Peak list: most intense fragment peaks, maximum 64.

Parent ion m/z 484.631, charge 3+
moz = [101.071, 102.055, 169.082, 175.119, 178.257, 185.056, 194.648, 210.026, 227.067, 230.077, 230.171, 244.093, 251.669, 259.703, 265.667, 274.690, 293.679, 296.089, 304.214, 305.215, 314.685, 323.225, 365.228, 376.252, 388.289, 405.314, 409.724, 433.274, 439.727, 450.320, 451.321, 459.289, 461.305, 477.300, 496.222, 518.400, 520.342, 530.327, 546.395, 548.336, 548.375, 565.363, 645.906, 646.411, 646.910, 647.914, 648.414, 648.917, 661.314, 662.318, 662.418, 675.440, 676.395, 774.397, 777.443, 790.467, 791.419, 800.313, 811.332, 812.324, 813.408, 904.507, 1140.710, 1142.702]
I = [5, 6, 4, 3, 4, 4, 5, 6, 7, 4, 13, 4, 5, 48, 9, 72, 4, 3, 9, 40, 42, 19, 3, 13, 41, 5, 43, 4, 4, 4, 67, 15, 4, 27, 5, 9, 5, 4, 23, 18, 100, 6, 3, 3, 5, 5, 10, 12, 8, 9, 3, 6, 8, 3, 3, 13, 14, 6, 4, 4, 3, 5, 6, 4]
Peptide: K[+304.2071]LEDNPK[+304.2071]
Assignment confidence: medium, 70%
Identified fragments:
imm(E)	102.055
y2(2+)	274.690
intact tag	305.215
a1	405.314
y1	451.321
a2	518.400
b2	546.395
y2	548.375
y3	662.418
b3	675.440
y4	777.443
b4	790.467
b5	904.507

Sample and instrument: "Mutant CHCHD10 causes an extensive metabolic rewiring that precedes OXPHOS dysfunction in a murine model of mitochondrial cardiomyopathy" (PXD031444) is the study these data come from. Derived from Mus musculus. Conditions of this sample: material: heart. Enzyme: trypsin. Note that the data were acquired on Orbitrap Fusion Lumos with HCD fragmentation.